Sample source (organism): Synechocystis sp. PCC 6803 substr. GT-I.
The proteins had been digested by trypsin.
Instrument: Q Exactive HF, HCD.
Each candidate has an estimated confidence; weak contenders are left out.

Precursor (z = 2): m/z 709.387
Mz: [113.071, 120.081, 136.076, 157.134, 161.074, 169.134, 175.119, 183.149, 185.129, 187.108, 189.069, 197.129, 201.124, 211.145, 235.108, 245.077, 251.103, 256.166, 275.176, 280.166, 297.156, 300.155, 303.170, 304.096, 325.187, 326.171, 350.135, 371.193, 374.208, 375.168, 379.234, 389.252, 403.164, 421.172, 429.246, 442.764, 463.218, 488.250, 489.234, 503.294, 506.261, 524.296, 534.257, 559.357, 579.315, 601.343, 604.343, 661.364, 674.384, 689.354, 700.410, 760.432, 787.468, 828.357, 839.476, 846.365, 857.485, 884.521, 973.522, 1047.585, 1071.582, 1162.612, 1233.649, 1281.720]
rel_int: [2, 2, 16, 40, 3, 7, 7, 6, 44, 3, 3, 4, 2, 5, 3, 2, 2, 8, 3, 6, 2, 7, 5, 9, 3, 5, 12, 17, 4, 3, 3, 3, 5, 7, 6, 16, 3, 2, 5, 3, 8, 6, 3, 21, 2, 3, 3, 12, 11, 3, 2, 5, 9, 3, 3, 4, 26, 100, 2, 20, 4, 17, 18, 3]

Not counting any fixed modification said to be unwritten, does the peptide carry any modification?
The answer is no.

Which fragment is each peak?
y1+	175.119
y3+	389.252
y5+	559.357
y6+	674.384
y7+	787.468
y8+	884.521
y8++	442.764
y9+	1047.585
y9++	524.296
y10+	1162.612
y11+	1233.649
b2+	185.129
b3+	256.166
b4+	371.193
b5+	534.257
a2+	157.134
a5+	506.261
PL-CO internal	183.149
PL internal	211.145
LAD internal	300.155
PLD internal	326.171
ADY internal	350.135
YPL internal	374.208
LADY internal	463.218
DYPL internal	489.234
Imm-Y	136.076

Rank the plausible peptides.
1. ALADYPLDGLTLR	near certain